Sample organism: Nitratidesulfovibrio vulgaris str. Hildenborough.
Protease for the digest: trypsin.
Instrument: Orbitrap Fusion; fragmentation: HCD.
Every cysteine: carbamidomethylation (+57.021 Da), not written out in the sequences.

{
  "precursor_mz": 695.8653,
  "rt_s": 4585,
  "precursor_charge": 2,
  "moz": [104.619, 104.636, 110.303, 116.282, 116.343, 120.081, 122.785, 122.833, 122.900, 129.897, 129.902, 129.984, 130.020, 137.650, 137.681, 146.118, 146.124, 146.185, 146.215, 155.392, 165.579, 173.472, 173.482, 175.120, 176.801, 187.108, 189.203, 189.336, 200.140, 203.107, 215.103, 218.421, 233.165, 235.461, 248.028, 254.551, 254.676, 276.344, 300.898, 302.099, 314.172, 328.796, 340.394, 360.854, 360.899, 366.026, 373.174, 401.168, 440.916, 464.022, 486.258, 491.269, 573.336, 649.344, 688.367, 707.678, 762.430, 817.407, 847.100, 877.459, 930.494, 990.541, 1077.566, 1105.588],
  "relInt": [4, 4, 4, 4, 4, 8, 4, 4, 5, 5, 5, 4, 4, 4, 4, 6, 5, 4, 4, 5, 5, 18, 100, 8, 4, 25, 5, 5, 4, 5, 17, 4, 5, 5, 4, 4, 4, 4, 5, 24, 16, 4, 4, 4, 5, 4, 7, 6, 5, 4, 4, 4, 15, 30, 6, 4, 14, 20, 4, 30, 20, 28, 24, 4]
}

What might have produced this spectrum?
DVVFLEDGELVR
Probability: 0.99

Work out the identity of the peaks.
imm. F at 120.081, y1 at 175.120, a2 at 187.108, b2 at 215.103, int EDG at 302.099, b3 at 314.172, y5 at 573.336, y6 at 688.367, y7 at 817.407, y8 at 930.494, y9 at 1077.566

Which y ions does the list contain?
y1, y5, y6, y7, y8 and y9.